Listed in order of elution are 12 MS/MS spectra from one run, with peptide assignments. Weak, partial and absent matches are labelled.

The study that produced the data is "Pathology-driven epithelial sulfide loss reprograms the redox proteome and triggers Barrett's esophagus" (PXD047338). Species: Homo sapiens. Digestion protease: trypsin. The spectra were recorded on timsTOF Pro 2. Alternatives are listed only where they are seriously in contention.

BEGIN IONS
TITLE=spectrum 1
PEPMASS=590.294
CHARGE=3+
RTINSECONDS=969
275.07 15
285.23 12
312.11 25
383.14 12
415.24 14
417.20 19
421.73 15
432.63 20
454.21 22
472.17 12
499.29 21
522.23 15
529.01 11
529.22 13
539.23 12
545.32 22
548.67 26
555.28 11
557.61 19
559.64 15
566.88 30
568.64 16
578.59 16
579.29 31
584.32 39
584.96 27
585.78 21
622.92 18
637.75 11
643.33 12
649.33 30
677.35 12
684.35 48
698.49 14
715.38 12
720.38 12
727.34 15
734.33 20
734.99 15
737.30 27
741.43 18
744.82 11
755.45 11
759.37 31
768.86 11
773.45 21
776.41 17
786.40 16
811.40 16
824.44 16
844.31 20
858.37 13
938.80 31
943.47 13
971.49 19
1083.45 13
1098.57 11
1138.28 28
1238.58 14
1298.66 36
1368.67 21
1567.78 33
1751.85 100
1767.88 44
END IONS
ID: EAEAAVKEKEEGPEPR
Conf.: probable
Matched peaks: b3-H2O = 312.11, y5 = 555.28, y11²⁺ = 649.33, y13²⁺ = 720.38, b8-NH3 = 811.40, b13 = 1368.67

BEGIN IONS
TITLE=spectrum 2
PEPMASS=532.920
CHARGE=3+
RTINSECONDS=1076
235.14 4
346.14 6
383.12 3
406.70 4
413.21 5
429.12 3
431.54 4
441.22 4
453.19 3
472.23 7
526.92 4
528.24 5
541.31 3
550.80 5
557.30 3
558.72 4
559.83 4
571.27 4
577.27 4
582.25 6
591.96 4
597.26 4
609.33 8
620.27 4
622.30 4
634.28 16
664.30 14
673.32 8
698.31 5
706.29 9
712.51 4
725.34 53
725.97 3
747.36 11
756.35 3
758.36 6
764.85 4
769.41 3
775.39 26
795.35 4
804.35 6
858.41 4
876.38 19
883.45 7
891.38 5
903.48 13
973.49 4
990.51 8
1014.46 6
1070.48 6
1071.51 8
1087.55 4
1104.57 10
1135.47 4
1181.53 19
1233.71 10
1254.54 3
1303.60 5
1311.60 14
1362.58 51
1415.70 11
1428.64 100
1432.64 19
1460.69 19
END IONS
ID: FSEENSKTDQNLGK
Conf.: probable
Matched peaks: b3-H2O = 346.14, int. QNLG = 413.21, precursor-H2O³⁺ = 526.92, y12-NH3²⁺ = 673.32, y13²⁺ = 725.34, y7-NH3 = 758.36, y7 = 775.39, b7-H2O = 804.35, y8 = 903.48, y9-NH3 = 973.49, y9 = 990.51, y10-NH3 = 1087.55, y10 = 1104.57, b13-H2O = 1432.64
Likely also present: AVTEQGHELSNEER (3+, m/z 533.58): y5 = 634.28, y6 = 747.36, y9 = 1070.48, y12 = 1428.64

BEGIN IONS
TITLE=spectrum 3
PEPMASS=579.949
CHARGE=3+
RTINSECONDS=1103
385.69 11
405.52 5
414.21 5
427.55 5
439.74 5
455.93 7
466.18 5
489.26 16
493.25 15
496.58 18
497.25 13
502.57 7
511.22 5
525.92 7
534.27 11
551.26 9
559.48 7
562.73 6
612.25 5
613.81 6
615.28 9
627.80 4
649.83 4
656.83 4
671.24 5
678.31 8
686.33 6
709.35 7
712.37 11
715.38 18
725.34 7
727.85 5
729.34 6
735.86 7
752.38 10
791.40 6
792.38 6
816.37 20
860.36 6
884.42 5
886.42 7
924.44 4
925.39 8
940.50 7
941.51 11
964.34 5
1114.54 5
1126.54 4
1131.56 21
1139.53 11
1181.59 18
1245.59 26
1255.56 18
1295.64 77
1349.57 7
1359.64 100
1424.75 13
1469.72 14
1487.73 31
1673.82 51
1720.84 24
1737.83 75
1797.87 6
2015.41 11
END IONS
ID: SYKNNALNPEEM[Oxidation]RR
Conf.: probable
Matched peaks: y12³⁺ = 496.58, b6 = 678.31, y12-NH3²⁺ = 735.86, b7 = 791.40, y6-NH3 = 816.37, y9-NH3 = 1114.54, b10 = 1131.56, y10-CH4SO = 1181.59, y10 = 1245.59, y11-CH4SO = 1295.64, y11 = 1359.64, y12-H2O = 1469.72, y12 = 1487.73, precursor = 1737.83

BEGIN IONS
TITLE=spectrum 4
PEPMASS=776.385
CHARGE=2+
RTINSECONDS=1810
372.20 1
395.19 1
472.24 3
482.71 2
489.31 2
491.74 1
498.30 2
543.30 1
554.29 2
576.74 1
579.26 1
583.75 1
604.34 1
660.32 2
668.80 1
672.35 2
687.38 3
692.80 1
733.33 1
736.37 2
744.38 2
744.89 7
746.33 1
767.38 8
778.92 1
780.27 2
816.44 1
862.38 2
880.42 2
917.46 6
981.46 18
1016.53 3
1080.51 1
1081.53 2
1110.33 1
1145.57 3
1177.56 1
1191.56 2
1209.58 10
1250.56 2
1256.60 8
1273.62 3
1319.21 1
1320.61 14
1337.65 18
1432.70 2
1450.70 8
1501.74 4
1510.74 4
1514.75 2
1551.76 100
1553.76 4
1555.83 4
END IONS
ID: TLQEVTEM[Oxidation]DSVKR
Conf.: secure
Matched peaks: b4 = 472.24, y8-NH3²⁺ = 482.71, y4 = 489.31, b5-NH3 = 554.29, y5 = 604.34, y11-H2O²⁺ = 660.32, b6 = 672.35, y6-CH4SO = 687.38, precursor-H2O²⁺ = 767.38, y7 = 880.42, y8-CH4SO = 917.46, y8 = 981.46, y9-CH4SO = 1016.53, y10-CH4SO = 1145.57, y10-H2O = 1191.56, y10 = 1209.58, y11-NH3 = 1320.61, y11 = 1337.65, y12-H2O = 1432.70, y12 = 1450.70, precursor = 1551.76

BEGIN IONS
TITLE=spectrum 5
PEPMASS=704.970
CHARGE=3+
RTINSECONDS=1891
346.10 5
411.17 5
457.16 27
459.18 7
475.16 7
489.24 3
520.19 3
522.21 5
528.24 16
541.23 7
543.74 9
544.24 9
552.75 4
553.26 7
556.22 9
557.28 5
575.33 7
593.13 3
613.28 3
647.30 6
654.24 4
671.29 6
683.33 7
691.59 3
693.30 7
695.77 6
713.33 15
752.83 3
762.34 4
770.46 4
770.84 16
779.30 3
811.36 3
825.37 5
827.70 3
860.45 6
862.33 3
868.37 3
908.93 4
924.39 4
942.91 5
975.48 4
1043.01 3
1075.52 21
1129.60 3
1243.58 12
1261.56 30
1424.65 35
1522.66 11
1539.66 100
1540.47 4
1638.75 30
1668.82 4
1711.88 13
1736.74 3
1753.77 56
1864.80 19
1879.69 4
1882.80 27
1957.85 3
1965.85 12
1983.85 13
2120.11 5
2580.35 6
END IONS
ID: ETEDVDYGETDFHKQDGK
Conf.: probable
Matched peaks: b4-H2O = 457.16, b5-H2O = 556.22, y14-NH3²⁺ = 811.36, y15-H2O²⁺ = 868.37, y9 = 1075.52, y11-H2O = 1243.58, y11 = 1261.56, y12 = 1424.65, y13-NH3 = 1522.66, y13 = 1539.66, y14 = 1638.75, y15-NH3 = 1736.74, y15 = 1753.77, y16-H2O = 1864.80, y16 = 1882.80, y17-H2O = 1965.85, y17 = 1983.85

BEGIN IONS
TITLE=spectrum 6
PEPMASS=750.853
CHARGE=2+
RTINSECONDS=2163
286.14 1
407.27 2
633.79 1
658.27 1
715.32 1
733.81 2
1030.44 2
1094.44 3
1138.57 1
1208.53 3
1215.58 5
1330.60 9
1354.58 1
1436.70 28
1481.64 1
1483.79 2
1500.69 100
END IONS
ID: AVDSSSM[Oxidation]REDLFK
Conf.: probable
Matched peaks: b3 = 286.14, y3 = 407.27, b10-CH4SO = 1030.44, b10 = 1094.44, y10 = 1215.58, y11 = 1330.60, b12 = 1354.58, precursor = 1500.69

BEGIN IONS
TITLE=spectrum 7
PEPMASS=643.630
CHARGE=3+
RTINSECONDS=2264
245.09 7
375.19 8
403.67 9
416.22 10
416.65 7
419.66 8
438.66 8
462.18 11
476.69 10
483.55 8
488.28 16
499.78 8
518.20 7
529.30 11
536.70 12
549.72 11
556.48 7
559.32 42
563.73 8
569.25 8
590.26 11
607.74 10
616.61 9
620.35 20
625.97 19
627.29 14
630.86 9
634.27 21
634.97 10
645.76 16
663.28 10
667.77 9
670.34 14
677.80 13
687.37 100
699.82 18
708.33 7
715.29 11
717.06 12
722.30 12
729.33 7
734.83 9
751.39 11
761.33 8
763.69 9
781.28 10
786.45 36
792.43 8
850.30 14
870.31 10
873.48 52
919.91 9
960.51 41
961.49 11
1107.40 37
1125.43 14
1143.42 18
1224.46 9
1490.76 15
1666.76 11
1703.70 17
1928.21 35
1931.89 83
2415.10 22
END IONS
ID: DM[Oxidation]KDQM[Oxidation]STSSVQALAER
Conf.: secure
Matched peaks: b4-NH3²⁺ = 245.09, y3 = 375.19, y4 = 488.28, y5 = 559.32, y6-NH3 = 670.34, y6 = 687.37, b6 = 781.28, y7 = 786.45, b7-H2O = 850.30, y8 = 873.48, y9 = 960.51, b10-H2O = 1125.43, b10 = 1143.42, b11-H2O = 1224.46

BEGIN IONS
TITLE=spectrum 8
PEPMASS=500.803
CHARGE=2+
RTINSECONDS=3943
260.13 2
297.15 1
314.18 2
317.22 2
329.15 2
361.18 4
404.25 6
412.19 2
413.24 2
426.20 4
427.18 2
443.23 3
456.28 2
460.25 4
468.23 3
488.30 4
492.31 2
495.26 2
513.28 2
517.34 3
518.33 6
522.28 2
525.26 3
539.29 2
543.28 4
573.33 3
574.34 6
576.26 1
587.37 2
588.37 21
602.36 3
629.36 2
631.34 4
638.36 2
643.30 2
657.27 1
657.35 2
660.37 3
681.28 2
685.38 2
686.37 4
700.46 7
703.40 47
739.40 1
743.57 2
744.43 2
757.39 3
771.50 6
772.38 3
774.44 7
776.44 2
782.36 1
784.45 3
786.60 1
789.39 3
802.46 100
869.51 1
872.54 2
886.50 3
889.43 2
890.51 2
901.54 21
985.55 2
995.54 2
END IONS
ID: VVVDALSGLK
Conf.: secure
Matched peaks: y3 = 317.22, y4 = 404.25, b4 = 413.24, y5 = 517.34, y6 = 588.37, y7-H2O = 685.38, y7-NH3 = 686.37, y7 = 703.40, y8-H2O = 784.45, y8 = 802.46, y9 = 901.54

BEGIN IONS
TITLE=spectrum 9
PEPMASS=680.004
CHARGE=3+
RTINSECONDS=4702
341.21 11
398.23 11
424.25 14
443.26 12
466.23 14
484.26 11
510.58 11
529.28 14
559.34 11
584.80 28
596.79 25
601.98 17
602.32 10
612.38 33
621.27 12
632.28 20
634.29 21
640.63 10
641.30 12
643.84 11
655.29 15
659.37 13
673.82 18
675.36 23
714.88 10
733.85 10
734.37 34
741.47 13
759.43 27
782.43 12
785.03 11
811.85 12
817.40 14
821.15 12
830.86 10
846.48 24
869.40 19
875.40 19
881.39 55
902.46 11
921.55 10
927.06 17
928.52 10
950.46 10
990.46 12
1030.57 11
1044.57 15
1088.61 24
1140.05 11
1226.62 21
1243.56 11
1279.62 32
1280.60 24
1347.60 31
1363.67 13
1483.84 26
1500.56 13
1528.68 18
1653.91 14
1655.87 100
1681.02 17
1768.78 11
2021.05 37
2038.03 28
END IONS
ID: STKPVVFSPTLM[Oxidation]LTDEEK
Conf.: probable
Matched peaks: y10²⁺ = 596.79, b6 = 612.38, y5 = 621.27, b12-H2O²⁺ = 643.84, b7 = 759.43, b8 = 846.48, y7 = 881.39, b10 = 1044.57, y11 = 1279.62

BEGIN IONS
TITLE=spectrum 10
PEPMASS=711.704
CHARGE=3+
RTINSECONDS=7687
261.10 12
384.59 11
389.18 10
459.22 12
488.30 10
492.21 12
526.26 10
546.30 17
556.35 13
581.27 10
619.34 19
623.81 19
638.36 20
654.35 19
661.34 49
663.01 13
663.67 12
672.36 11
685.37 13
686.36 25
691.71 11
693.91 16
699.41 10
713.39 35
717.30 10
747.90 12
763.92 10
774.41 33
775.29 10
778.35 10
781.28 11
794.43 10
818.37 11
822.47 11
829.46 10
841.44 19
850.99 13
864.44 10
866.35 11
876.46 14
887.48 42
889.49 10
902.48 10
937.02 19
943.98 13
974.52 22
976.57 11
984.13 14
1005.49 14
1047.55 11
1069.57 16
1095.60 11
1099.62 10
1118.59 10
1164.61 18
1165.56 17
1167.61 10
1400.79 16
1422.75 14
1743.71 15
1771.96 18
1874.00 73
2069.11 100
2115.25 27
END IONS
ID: M[Oxidation]LTELEKALNSIIDVYHK
Conf.: probable
Matched peaks: y4 = 546.30, b11²⁺ = 623.81, y5 = 661.34, y6 = 774.41, b14²⁺ = 794.43, y16²⁺ = 937.02, y8 = 974.52, b10-CH4SO = 1095.60, y12 = 1400.79, y15 = 1771.96

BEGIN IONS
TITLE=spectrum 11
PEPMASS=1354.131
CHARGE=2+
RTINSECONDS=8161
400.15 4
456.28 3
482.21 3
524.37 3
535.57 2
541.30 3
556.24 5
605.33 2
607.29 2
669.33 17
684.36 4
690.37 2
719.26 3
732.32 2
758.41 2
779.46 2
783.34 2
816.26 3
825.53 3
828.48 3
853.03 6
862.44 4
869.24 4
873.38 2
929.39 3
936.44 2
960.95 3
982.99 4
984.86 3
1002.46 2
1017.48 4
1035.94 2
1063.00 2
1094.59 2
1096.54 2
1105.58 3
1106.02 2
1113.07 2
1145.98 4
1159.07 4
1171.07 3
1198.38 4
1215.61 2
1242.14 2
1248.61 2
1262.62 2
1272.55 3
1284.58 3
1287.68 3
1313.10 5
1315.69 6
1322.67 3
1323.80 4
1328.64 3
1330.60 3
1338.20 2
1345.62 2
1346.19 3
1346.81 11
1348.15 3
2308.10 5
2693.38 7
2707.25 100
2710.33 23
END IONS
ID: TELKPDFFDPASIM[Oxidation]DESVLGVSM[Oxidation]F
Conf.: uncertain
Matched peaks: y3 = 400.15, y5 = 556.24, y6-CH4SO = 605.33, y6 = 669.33, b6 = 684.36, precursor-NH3²⁺ = 1345.62, b21 = 2308.10, precursor = 2707.25

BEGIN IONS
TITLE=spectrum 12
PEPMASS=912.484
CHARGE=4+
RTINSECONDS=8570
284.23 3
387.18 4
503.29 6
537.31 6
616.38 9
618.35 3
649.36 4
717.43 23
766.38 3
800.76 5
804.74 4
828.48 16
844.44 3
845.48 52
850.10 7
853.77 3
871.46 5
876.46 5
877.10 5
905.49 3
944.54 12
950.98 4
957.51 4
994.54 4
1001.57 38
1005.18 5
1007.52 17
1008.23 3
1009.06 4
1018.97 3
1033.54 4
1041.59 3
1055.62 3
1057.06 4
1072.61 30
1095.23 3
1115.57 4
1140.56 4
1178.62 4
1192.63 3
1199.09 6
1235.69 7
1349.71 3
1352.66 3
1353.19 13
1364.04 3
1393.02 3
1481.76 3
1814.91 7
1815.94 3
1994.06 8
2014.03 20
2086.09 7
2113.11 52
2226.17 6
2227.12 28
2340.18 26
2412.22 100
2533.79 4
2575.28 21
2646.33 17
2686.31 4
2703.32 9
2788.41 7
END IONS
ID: SLFEQVDREQQGRLDVLVNNAYAGVQTILNTR
Conf.: probable
Matched peaks: y4 = 503.29, y5 = 616.38, y11²⁺ = 618.35, y6 = 717.43, b21³⁺ = 804.74, y7 = 845.48, y8 = 944.54, b16²⁺ = 950.98, y9 = 1001.57, b17²⁺ = 1007.52, b18²⁺ = 1057.06, y10 = 1072.61, y11 = 1235.69, b17 = 2014.03, b18 = 2113.11, b19 = 2227.12, b21 = 2412.22, b22 = 2575.28, b23 = 2646.33, b24-NH3 = 2686.31, b24 = 2703.32